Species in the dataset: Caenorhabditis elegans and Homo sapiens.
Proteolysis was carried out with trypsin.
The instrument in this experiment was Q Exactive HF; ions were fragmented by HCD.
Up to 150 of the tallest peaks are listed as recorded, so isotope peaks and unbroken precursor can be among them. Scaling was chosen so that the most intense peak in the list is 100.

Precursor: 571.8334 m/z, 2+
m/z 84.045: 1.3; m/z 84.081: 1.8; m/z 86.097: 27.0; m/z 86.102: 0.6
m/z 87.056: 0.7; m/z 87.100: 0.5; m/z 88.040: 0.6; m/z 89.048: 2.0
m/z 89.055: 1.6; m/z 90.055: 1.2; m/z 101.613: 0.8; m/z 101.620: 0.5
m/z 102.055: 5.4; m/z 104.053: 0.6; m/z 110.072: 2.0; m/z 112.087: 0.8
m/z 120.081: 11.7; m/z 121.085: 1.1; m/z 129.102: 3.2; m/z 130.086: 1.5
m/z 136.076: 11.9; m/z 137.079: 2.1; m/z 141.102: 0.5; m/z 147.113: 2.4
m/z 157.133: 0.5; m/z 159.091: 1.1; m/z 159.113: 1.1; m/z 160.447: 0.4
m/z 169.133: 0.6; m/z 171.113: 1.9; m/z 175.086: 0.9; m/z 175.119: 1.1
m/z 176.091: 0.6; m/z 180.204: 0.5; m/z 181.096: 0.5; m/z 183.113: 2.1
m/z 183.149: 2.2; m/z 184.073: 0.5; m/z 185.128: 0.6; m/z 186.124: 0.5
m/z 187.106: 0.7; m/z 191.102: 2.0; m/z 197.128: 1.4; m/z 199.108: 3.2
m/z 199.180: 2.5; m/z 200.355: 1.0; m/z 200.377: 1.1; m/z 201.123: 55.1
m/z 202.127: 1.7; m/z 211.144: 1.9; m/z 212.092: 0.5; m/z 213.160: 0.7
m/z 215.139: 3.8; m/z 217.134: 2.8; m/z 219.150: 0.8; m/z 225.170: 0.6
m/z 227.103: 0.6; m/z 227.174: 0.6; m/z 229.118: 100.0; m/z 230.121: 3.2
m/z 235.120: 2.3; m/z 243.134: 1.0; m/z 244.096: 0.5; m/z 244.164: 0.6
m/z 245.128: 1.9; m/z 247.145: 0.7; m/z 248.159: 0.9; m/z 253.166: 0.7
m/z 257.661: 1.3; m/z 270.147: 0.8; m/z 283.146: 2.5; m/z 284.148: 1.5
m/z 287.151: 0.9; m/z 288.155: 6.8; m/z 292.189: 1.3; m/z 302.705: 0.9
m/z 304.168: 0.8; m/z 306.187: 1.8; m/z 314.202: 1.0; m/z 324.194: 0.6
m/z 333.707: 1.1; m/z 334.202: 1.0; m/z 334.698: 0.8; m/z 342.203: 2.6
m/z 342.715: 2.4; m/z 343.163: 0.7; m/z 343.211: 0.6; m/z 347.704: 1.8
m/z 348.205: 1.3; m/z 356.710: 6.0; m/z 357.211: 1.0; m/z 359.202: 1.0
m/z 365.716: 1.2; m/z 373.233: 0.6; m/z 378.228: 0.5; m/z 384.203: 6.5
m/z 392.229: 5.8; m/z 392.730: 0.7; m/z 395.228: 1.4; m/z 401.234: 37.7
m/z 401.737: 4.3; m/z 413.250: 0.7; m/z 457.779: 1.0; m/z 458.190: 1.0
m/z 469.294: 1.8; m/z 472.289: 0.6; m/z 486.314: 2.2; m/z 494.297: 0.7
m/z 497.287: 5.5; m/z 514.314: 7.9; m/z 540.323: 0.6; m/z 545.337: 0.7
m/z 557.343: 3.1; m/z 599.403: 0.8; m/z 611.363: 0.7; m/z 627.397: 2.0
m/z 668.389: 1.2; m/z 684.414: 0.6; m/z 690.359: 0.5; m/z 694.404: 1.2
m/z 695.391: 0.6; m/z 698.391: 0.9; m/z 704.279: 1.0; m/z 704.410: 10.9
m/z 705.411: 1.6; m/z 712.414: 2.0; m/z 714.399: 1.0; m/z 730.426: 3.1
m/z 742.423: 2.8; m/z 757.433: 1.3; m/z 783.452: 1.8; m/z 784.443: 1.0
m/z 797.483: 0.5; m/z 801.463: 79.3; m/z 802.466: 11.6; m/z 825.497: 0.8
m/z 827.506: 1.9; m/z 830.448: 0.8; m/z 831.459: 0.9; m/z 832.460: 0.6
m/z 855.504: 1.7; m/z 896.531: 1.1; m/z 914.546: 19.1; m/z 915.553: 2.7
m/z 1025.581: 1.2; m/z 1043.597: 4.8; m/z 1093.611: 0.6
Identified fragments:
y1	90.055
y2	191.102
y3	288.155
y4	401.234
y5	557.343
y6	704.410
y7	801.463
y8	914.546
y8^2+	457.779
y9	1043.597
b2	229.118
b3	342.203
b6	742.423
b7	855.504
y3-H2O	270.147
y7-H2O	783.452
y7-NH3	784.443
y7-H2O^2+	392.229
y8-H2O	896.531
y9-H2O	1025.581
b3-H2O	324.194
a2	201.123
a3	314.202
int. PT-CO	171.113
int. PT-H2O	181.096
int. LP-CO	183.149
int. PT	199.108
int. LP	211.144
int. EL-CO	215.139
int. PF-CO	217.134
int. EL	243.134
int. PF	245.128
int. LPFR	514.314
int. PFRLP	611.363
int. PFRLPT	712.414
E-H2O immonium	84.045
L/I immonium	86.097
E immonium	102.055
R-NH3 immonium	112.087
F immonium	120.081
L/I immonium isotope	87.100
F immonium isotope	121.085
a2 isotope	202.127
b2 isotope	230.121
y7-H2O^2+ isotope	392.730
y6 isotope	705.411
y7 isotope	802.466
y8 isotope	915.553
Best match: VELPFRLPTA
How sure: secure
Molecular formula: C54H87N13O14
Calculated mass: 1141.6495 Da
Precursor error: +2.4 ppm
Peptide ends: one end was not made by the enzyme
Order taken from the database: none